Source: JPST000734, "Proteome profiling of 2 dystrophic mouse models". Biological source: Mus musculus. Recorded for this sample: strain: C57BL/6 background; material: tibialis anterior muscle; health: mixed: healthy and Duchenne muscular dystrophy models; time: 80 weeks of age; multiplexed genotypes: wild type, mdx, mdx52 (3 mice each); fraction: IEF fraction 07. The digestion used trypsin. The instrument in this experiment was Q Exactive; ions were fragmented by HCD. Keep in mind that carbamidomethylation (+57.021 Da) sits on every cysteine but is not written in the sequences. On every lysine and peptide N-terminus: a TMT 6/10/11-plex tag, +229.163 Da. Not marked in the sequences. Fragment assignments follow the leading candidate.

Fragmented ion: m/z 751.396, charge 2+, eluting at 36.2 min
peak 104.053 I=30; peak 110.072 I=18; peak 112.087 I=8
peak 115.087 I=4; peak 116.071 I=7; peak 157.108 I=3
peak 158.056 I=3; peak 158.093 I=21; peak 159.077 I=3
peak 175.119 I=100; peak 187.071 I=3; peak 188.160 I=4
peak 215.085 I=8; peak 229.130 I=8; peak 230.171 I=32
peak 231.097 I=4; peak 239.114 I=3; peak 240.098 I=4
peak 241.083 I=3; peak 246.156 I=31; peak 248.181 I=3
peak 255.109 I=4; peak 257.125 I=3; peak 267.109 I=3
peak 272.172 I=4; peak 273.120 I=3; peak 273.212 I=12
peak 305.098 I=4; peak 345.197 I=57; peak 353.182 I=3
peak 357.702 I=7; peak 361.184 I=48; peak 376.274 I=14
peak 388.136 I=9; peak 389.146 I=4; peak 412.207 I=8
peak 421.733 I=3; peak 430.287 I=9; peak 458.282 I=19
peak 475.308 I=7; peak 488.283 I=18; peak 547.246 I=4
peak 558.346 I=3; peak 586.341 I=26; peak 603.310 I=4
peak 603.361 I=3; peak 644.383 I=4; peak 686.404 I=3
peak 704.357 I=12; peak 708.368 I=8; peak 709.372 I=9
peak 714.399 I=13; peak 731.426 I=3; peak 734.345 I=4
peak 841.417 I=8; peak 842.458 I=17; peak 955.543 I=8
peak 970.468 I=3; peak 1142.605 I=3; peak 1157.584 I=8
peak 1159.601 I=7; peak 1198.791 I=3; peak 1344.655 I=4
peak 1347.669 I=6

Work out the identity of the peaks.
175.12: y1
345.20: b1
361.18: y3
230.17: cleaved tag
586.34: b3
158.09: y1-NH3
458.28: b2
842.46: b5
714.40: b4
430.29: a2
1157.58: y10
955.54: b6
229.13: int. QQ-CO
112.09: R-NH3 immonium
547.25: y5
558.35: a3
257.13: int. QQ
273.12: y2-NH3
187.07: int. AD
686.40: a4
157.11: y1-H2O
159.08: int. AD-CO

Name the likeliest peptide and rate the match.
DLQQQLADADR, 99%

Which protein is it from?
Uveal autoantigen with coiled-coil domains and ankyrin repeats (Uaca, Q8CGB3), residues 1360 to 1370.

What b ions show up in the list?
b1, b2, b3, b4, b5 and b6.